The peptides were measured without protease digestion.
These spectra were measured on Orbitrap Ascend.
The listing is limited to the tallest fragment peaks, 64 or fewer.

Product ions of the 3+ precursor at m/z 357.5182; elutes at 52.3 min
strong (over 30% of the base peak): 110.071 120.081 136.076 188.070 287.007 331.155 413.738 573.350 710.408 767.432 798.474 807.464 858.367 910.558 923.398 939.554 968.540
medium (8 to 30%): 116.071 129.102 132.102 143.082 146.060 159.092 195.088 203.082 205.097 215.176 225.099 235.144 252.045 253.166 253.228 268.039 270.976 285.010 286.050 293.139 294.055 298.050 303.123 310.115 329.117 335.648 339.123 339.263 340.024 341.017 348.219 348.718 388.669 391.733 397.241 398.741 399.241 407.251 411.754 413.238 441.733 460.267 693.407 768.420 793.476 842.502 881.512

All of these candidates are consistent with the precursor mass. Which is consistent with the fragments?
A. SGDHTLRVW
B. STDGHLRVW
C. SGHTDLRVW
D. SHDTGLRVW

(B)
Ion matches (b and y): 3 for A, 6 for B, 3 for C and 4 for D.

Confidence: 99%
Fragment annotation: immonium H = 110.07, immonium W = 159.09, y1 = 205.10, y7(2+) = 441.73, y3 = 460.27, y4 = 573.35, y5 = 710.41, y6 = 767.43